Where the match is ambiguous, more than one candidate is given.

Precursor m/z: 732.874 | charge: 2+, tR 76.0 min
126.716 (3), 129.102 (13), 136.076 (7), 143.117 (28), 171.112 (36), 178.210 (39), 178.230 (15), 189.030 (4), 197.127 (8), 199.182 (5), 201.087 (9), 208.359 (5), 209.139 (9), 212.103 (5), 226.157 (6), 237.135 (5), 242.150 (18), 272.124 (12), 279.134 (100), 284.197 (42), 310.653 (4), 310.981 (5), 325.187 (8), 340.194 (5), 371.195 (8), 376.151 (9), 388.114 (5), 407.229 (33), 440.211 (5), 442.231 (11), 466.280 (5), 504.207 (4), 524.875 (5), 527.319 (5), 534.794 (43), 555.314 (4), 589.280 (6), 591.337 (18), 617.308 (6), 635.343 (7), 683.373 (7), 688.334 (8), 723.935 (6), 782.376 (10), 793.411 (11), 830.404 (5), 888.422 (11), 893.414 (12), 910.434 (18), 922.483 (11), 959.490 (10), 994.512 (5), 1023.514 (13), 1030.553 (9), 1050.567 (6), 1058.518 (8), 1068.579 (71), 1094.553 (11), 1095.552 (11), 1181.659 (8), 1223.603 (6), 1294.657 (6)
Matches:
1. GLAEALQM[Oxidation]EVKPY 0.99
Chemical formula: C65H105N15O21S; Share of listed intensity explained: 49%; Bond coverage: 9 of 12; From protein: 3-ketodihydrosphingosine reductase (KDSR, Q06136); Location: 195-207; Order not fixed by the main ion series: G1-L2, E9-V10, P12-Y13
What each peak is:
y(2)	279.134
b(2)	171.112
y(3)	407.229
a(2)	143.117
b(3)	242.150
y(7)	910.434
y(8)	1023.514
y(7)-17	893.414
int. AEA	272.124
y(9) iso1	1095.552
y(9)	1094.553
b(5)	442.231
y(6)	782.376
int. M[Oxidation]EV	376.151
y(9)-64	1030.553
int. AE	201.087
b(4)	371.195
b(10)	1058.518
y(5)	635.343
imm. Y	136.076
b(7)	683.373
int. KP	226.157
y(10)	1223.603
a(6)	527.319
b(8)	830.404
b(6)	555.314

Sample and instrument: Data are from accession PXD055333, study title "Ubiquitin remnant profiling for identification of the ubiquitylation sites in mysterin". Species sampled: Homo sapiens. HEK293T lysates trypsin-digested; K-ε-GG ubiquitin remnant peptides enriched (PTMScan kit); EASY-nLC 1200 C18 120-min gradient; Orbitrap Fusion Lumos DDA, HCD 30%. Experimental condition: strain: HEK293T; material: cells; genotype: mysterin ATPase mutant (K2426A/K2775A) overexpression; extract: K-ε-GG ubiquitin remnant peptide enrichment. Digest: trypsin. These are HCD spectra acquired on Orbitrap Fusion Lumos.